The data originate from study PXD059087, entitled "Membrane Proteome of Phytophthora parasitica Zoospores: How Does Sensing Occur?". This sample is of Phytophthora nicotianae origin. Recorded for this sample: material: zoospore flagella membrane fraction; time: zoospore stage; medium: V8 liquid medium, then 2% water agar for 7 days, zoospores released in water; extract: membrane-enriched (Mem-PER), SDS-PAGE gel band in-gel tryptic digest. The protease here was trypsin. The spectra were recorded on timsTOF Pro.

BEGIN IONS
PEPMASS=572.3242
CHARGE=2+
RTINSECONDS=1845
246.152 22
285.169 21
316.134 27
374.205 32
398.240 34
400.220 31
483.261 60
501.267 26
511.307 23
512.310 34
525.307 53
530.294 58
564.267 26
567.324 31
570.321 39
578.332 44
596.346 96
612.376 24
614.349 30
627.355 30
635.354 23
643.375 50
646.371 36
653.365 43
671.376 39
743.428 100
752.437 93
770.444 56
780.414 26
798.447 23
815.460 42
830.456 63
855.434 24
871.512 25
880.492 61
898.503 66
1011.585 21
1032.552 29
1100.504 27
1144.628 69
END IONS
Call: AASVATIGVQLN - confident
Modified residues: none | Monoisotopic mass: 1142.6295 Da | Intensity explained: 52% | Precursor neutral mass: 1142.634 Da | Specificity: one end was not made by the enzyme | Order not shown by the fragments: A1-V4
Assignments:
m/z 374.21: y3 +QLN
m/z 530.29: y5 +GV
m/z 643.38: y6 +I
m/z 815.46: y8 +AT
m/z 400.22: b5
m/z 501.27: b6 +T
m/z 614.35: b7 +I
m/z 671.38: b8 +G
m/z 770.44: b9 +V
m/z 898.50: b10 +Q
m/z 1011.59: b11 +L
m/z 798.45: y8-17
m/z 483.26: b6-18
m/z 596.35: b7-18
m/z 653.37: b8-18
m/z 752.44: b9-18
m/z 880.49: b10-18
m/z 398.24: int(IGVQ)